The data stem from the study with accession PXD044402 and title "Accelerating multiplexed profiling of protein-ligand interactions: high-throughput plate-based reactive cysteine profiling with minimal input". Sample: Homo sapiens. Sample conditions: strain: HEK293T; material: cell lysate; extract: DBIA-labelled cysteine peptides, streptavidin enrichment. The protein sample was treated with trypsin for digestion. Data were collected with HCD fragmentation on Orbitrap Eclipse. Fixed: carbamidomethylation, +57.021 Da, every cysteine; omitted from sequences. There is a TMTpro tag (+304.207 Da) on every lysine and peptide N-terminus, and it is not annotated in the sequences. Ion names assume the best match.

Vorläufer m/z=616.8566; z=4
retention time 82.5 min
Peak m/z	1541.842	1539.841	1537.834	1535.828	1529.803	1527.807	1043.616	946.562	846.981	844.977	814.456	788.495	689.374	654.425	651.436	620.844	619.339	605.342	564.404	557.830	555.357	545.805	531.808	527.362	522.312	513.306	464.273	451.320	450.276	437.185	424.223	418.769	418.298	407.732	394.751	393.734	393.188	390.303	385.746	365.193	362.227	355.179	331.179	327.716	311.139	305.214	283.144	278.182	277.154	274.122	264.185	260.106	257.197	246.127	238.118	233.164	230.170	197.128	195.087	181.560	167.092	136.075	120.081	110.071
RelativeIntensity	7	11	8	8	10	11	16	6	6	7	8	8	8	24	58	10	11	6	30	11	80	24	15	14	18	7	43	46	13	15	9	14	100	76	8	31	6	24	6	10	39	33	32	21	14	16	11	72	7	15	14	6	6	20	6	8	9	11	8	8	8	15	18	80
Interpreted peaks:
- 110.071: immonium H
- 120.081: immonium F
- 136.075: immonium Y
- 167.092: int. GH-CO
- 195.087: int. GH
- 246.127: int. CL-CO
- 260.106: int. VC
- 274.122: int. CL
- 277.154: int. LY
- 278.182: b_2 2+
- 283.144: int. YF-CO
- 305.214: cleaved tag
- 311.139: int. YF
- 327.716: b_3 2+
- 385.746: y_4-H2O 2+
- 390.303: a_1
- 393.188: int. PTGH
- 394.751: y_4 2+
- 407.732: b_4 2+
- 418.298: b_1
- 424.223: int. LYF
- 437.185: int. CLY
- 451.320: y_1
- 464.273: b_5 2+
- 513.306: y_7-H2O 2+
- 522.312: y_7 2+
- 527.362: a_2
- 545.805: b_6 2+
- 555.357: b_2
- 557.830: y_8 2+
- 564.404: y_2
- 619.339: b_7 2+
- 651.436: y_3
- 654.425: b_3
- 788.495: y_4
- 814.456: b_4
- 946.562: y_6
- 1043.616: y_7
Peptide call: IHVCLYFIAPTGHSLK (99%)
Modified residues: only the fixed ones; Formula: C103[13C]14H184N24[15N]4O27S; Theoretical neutral mass: 2463.3958 Da; Error: +0.6 ppm; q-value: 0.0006; Taxon: Homo sapiens; Precursor neutral mass: 2463.397 Da; Stretches of unproven order: T11-G12